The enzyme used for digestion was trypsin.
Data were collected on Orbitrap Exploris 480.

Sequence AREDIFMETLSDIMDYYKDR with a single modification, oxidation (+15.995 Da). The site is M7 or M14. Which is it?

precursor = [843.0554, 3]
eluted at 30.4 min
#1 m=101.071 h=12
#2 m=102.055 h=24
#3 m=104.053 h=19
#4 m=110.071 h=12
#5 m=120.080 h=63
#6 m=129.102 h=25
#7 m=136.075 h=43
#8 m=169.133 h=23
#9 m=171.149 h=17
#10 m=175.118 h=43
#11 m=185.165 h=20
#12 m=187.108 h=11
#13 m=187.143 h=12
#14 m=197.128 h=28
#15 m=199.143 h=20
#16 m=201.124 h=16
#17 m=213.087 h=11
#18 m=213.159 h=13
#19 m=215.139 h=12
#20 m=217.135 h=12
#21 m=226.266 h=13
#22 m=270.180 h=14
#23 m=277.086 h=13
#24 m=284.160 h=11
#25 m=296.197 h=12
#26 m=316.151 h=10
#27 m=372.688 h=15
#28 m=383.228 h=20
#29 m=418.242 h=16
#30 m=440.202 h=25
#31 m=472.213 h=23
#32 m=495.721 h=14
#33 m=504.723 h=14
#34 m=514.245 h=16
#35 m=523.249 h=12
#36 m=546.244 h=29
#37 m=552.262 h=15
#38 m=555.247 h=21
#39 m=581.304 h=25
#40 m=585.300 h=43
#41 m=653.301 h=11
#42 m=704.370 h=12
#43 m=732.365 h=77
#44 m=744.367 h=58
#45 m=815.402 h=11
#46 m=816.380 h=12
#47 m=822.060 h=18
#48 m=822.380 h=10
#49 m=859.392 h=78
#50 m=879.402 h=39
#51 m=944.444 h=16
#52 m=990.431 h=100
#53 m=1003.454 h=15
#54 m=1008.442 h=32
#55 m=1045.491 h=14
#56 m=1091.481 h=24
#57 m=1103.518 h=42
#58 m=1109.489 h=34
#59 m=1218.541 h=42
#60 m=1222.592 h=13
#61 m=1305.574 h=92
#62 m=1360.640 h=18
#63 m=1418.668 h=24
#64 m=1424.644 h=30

The modification lies on M7, hence AREDIFM(ox)ETLSDIMDYYKDR. The fragment evidence, y7 at 990.431, y9 at 1218.541 and y10 at 1305.574, agrees with M7 but not with M14.

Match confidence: firm, 99%
Assigned peaks: 102.055: imm. E, 104.053: imm. M, 120.080: imm. F, 136.075: imm. Y, 175.118: y1, 187.143: int(TL-CO), 197.128: int(TL-H2O), 201.124: int(LS), 215.139: int(TL), 277.086: int(M(ox)E), 316.151: int(LSD), 372.688: y5(2+), 418.242: y3, 440.202: b7(2+), 472.213: b4, 495.721: y7(2+), 504.723: b8(2+), 546.244: b9-H2O(2+), 552.262: y8(2+), 555.247: b9(2+), 581.304: y4, 585.300: b5, 653.301: y10(2+), 704.370: a6, 732.365: b6, 744.367: y5, 815.402: b7-CH4SO, 859.392: y6, 879.402: b7, 944.444: b8-CH4SO, 990.431: y7, 1008.442: b8, 1045.491: b9-CH4SO, 1091.481: b9-H2O, 1103.518: y8, 1109.489: b9, 1218.541: y9, 1222.592: b10, 1305.574: y10, 1360.640: b12-CH4SO, 1418.668: y11, 1424.644: b12